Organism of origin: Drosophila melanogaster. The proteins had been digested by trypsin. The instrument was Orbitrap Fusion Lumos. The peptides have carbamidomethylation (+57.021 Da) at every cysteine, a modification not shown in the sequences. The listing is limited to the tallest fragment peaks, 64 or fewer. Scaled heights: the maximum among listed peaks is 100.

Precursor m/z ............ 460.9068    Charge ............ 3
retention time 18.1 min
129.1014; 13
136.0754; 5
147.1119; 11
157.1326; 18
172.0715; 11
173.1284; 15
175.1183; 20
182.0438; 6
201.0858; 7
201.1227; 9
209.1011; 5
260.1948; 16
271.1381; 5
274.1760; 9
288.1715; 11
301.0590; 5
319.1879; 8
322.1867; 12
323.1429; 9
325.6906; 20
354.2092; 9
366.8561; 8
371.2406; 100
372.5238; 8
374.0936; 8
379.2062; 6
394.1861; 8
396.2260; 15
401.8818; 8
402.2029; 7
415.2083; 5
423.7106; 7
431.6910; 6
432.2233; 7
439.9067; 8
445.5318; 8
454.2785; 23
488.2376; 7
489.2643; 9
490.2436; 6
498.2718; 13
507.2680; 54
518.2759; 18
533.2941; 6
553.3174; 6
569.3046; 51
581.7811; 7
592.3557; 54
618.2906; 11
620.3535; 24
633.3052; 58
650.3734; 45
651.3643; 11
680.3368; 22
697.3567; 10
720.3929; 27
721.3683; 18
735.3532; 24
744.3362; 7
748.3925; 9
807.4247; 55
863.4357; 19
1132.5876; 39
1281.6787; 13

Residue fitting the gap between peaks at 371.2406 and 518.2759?
Peak-to-peak difference 147.0353; matches methionine (M) with oxidation, residue mass 147.0354.

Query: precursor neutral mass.
1379.699 Da. Working: subtract the proton mass 1.00728 from the m/z, then multiply by 3.

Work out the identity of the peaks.
157.1326  a2
175.1183  y1
322.1867  b3
354.2092  y3-NH3
371.2406  y3
379.2062  b4
394.1861  internal-AHGQ
423.7106  b8-NH3^2+
432.2233  b8^2+
454.2785  y4-CH4SO
489.2643  b5-H2O
490.2436  b5-NH3
507.2680  b5
518.2759  y4
569.3046  y5-CH4SO
592.3557  a6
620.3535  b6
633.3052  y5
744.3362  y6-NH3
863.4357  b8
1132.5876  y10-CH4SO

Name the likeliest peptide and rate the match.
IAHGQLQDM[Oxidation]PVR (very strong)